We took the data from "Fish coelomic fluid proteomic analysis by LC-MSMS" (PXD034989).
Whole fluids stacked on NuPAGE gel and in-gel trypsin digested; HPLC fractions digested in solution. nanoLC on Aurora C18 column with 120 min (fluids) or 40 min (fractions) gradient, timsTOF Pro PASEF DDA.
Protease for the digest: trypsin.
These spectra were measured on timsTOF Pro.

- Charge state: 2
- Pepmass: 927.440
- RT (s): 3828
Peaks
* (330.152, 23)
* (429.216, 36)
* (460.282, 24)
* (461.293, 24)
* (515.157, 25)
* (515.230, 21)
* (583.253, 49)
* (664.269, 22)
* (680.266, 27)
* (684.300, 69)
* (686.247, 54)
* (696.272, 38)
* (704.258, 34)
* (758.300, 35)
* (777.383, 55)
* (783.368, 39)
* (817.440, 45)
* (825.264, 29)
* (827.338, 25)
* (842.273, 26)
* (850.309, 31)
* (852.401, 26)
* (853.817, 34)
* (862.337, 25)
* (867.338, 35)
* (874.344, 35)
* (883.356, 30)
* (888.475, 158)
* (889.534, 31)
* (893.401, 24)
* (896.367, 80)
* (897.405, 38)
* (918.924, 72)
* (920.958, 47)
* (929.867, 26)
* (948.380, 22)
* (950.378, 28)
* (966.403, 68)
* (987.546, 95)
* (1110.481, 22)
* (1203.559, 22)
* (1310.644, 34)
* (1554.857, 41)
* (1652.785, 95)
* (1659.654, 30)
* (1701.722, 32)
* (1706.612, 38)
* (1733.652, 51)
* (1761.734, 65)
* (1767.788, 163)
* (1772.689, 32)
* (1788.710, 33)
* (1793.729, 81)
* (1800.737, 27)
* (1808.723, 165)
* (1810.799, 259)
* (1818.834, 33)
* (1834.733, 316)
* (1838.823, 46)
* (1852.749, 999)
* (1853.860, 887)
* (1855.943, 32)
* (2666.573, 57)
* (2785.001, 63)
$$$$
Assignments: 460.282 (y4), 817.440 (y7), 888.475 (y8), 987.546 (y9), 1310.644 (y11), 1652.785 (y15), 429.216 (b5), 704.258 (b7), 867.338 (b8), 966.403 (b9), 686.247 (b7-H2O), 850.309 (b8-NH3), 948.380 (b9-H2O), 918.924 (p-NH3 2+), 1853.860 (p)
Potential peptides:
1. NSVGADC[Carbamidomethyl]YVADELVVSR (high)
Theoretical neutral mass: 1852.8625 Da
Bonds covered: 8 of 16
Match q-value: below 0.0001